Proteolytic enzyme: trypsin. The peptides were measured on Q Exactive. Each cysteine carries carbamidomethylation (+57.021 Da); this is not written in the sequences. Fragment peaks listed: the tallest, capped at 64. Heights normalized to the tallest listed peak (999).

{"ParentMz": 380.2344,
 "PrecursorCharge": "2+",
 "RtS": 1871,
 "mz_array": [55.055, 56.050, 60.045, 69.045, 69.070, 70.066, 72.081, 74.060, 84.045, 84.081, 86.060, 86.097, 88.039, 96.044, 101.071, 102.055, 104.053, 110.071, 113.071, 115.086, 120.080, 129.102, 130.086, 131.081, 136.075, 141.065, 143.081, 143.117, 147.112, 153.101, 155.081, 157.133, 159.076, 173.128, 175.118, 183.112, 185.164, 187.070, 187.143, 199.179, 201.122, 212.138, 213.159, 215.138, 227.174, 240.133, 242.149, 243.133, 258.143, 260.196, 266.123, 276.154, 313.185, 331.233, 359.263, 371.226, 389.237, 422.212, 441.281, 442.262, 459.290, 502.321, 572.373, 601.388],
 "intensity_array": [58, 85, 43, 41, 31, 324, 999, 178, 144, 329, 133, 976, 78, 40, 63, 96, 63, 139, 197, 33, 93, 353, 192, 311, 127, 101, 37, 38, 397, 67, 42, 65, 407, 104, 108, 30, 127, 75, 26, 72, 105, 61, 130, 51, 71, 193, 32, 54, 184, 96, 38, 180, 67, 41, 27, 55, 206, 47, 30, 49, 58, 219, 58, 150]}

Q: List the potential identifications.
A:
- GTVLLEK (prob. 0.98)

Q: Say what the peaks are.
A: 72.08: imm(V) | 74.06: imm(T) | 84.05: imm(E-H2O) | 84.08: imm(K-NH3) | 86.10: imm(L/I) | 102.06: imm(E) | 129.10: y1-H2O | 130.09: y1-NH3 | 131.08: a2 | 141.07: b2-H2O | 147.11: y1 | 159.08: b2 | 173.13: internal TV-CO | 183.11: internal TV-H2O | 185.16: internal VL-CO | 199.18: internal LL-CO | 201.12: internal TV | 213.16: internal VL | 215.14: internal LE-CO | 227.17: internal LL | 240.13: b3-H2O | 243.13: internal LE | 258.14: b3 | 276.15: y2 | 371.23: b4 | 389.24: y3 | 502.32: y4 | 601.39: y5

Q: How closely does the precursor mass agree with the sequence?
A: By calculation the m/z is 380.2342, which means an error of +0.6 ppm.

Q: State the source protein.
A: Coronin (coro1a, A0A671YCK9), residues 263 to 269.

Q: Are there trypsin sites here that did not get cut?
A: No missed cleavages.

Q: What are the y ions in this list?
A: y1, y2, y3, y4 and y5.